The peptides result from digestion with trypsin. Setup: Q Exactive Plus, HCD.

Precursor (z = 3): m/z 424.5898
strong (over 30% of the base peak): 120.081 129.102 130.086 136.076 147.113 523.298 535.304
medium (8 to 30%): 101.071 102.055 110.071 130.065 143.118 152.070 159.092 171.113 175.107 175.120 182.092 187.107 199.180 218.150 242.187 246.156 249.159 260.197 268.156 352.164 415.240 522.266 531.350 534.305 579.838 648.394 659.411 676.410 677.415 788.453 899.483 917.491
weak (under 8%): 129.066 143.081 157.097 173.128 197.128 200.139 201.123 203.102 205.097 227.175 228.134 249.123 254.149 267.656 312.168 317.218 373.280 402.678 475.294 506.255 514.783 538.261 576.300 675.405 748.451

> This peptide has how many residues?
12 residues in total.

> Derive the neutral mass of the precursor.
Subtract 1.00728 from the m/z and multiply the result by 3: 1270.748 Da.

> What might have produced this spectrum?
  IIKEEGAGTLLK	99%

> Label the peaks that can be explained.
E immonium 102.055, y(1)-H2O 129.102, y(1)-NH3 130.086, y(1) 147.113, a(2) 199.180, b(2) 227.175, y(2)-H2O 242.187, y(2) 260.197, y(3) 373.280, y(10)-NH3²⁺ 514.783, y(10)²⁺ 523.298, y(5) 531.350, y(11)²⁺ 579.838, y(7) 659.411, y(8) 788.453, b(9) 899.483, y(9) 917.491

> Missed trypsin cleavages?
The number of missed sites is 1: after K3.

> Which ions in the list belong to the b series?
b2 and b9.

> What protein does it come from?
S-adenosylmethionine transporter (AXG93_424s1010, A0A176WBD7), residues 302 to 313.